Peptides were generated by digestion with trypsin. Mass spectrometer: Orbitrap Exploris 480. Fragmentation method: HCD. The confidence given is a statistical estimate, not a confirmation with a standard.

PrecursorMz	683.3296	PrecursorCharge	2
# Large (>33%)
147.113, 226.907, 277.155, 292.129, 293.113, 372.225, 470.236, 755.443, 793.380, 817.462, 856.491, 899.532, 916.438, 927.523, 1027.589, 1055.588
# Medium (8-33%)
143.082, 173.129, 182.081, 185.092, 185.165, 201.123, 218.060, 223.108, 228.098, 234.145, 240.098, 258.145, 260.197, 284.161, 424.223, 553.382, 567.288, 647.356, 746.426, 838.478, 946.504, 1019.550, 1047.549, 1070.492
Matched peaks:
- 147.11: y1+
- 218.06: b2+
- 260.20: y2+
- 647.36: y5+
- 746.43: y6+
- 817.46: y7+
- 946.50: y8+
- 1047.55: y9+
Ranked matches:
  GC[Carbamidomethyl]TTEAVC[Carbamidomethyl]NILK - 99%
Molecular formula: C55H96N16O20S2
Theoretical neutral mass: 1364.6428 Da
Precursor error: +1.3 ppm
Explained intensity: 21%
Bond coverage: 8 of 11
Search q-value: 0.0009
Measured neutral mass: 1364.645 Da
Residues the ladder does not order: G1-C2, C8-I10